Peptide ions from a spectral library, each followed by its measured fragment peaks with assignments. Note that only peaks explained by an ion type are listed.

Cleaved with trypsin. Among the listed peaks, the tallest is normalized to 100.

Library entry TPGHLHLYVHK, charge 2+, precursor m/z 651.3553
<mz>266.161</mz><i>43</i> <y2-H2O+>,<mz>284.172</mz><i>100</i> <y2+>,<mz>308.173</mz><i>29</i> <GHL internal>,
<mz>364.233</mz><i>65</i> <LHL internal>,<mz>393.192</mz><i>24</i> <b4+>,<mz>405.222</mz><i>35</i> <PGHL internal>,
<mz>414.215</mz><i>43</i> <HLY internal>,<mz>546.300</mz><i>19</i> <y4+>,<mz>552.314</mz><i>24</i> <y9++>,
<mz>659.399</mz><i>21</i> <y5+>,<mz>738.406</mz><i>53</i> <b7-H2O+>,<mz>756.412</mz><i>18</i> <b7+>,
<mz>796.442</mz><i>72</i> <y6+>,<mz>901.463</mz><i>13</i> <b8-H2O+>,<mz>909.520</mz><i>47</i> <y7+>,
<mz>919.484</mz><i>24</i> <b8+>,<mz>1018.538</mz><i>35</i> <b9+>
Estimated confidence: very high

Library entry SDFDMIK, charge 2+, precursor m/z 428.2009
<mz>120.083</mz><i>100</i> <imm. F>,<mz>130.088</mz><i>50</i> <y1-NH3+>,<mz>175.073</mz><i>54</i> <a2+>,
<mz>203.065</mz><i>27</i> <b2+>,<mz>245.124</mz><i>7</i> <y4-NH3++>,<mz>260.198</mz><i>66</i> <y2+>,
<mz>391.231</mz><i>35</i> <y3+>,<mz>447.158</mz><i>12</i> <b4-H2O+>,<mz>465.167</mz><i>13</i> <b4+>,
<mz>489.232</mz><i>7</i> <y4-NH3+>,<mz>506.269</mz><i>40</i> <y4+>,<mz>509.168</mz><i>11</i> <DFDM internal>,
<mz>653.324</mz><i>62</i> <y5+>,<mz>750.344</mz><i>7</i> <y6-H2O+>,<mz>768.361</mz><i>19</i> <y6+>
Estimated confidence: very high